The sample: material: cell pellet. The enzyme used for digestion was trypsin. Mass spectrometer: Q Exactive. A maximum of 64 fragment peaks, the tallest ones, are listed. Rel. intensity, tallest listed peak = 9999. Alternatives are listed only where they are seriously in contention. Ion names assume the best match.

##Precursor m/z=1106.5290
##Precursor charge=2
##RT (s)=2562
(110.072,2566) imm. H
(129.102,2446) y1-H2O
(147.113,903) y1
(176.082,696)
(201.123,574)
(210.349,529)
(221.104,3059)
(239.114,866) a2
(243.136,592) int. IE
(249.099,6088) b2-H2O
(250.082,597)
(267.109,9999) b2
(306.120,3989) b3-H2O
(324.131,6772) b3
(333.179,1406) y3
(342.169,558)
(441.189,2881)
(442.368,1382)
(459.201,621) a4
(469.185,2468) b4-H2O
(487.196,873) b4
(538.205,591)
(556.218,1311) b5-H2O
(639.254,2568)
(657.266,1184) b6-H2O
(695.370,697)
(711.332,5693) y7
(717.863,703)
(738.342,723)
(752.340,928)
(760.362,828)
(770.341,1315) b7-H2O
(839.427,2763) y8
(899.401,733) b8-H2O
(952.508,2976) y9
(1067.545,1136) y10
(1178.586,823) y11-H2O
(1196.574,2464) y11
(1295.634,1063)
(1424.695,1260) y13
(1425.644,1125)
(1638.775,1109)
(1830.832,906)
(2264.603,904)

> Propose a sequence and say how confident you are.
{"EHGYSTIEVEDLKGSSFGEK": "99%"}

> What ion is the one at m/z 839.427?
Peak at m/z 839.427, assigned y8: the last 8 residues (KGSSFGEK), charge 1+.

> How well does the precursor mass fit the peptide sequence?
From the calculated m/z, 1106.5239, an error of +4.6 ppm follows.

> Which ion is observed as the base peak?
m/z 267.109 represents b2, namely the first 2 residues (EH), charge 1+.

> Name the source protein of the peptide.
Uncharacterized protein (FUT82_06465, A0A0B7GV07, Treponema phagedenis), residues 84 to 103.